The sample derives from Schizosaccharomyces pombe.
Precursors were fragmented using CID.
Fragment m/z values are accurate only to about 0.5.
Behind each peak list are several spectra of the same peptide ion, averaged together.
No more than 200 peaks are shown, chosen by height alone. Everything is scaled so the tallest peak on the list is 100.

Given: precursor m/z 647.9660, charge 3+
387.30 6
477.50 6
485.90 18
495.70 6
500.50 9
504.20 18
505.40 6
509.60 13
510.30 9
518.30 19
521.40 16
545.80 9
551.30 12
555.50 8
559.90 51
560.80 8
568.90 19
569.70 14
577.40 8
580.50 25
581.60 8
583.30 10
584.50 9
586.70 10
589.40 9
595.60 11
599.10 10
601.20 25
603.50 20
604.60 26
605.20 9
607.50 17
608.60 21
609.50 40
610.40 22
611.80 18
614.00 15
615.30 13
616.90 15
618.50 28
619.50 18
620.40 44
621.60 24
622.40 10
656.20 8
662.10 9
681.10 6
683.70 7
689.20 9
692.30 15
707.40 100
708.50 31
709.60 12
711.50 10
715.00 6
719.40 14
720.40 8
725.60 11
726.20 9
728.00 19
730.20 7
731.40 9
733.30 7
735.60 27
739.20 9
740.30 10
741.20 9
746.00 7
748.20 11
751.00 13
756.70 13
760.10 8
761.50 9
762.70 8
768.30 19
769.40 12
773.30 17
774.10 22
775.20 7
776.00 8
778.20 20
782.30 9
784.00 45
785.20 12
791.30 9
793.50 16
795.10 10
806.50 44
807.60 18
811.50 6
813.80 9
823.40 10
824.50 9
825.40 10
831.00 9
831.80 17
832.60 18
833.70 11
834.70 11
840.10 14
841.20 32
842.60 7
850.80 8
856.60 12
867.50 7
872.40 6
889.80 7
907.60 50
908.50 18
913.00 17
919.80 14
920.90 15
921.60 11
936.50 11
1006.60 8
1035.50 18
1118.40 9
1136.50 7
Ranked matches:
1) NM[+15.9949]NPHYYVTVSVNMEK	0.99
Modifications: oxidation on M2 | Intensity explained: 39% | Backbone bonds with an ion: 10 of 15 | Protein's organism: Schizosaccharomyces pombe | Residues whose order the peaks leave open: N1-M2, H5-Y6, N13-K16
Peak assignments: b(6)(2+) 387.30 | b(8)(2+) 518.30 | y(4) 521.40 | b(9)-18(2+) 559.90 | b(9)(2+) 568.90 | b(10)-18(2+) 609.50 | b(10)(2+) 618.50 | y(5) 620.40 | y(5) M+1 621.60 | b(11)(2+) 662.10 | y(6) 707.40 | y(6) M+1 708.50 | b(12)(2+) 711.50 | y(12)(2+) 735.60 | b(6) 773.30 | y(13)(2+) 784.00 | y(7) 806.50 | y(7) M+1 807.60 | y(14)(2+) 841.20 | y(8) 907.60 | y(8) M+1 908.50 | b(7) 936.50 | y(9) 1006.60 | b(8) 1035.50 | b(9) 1136.50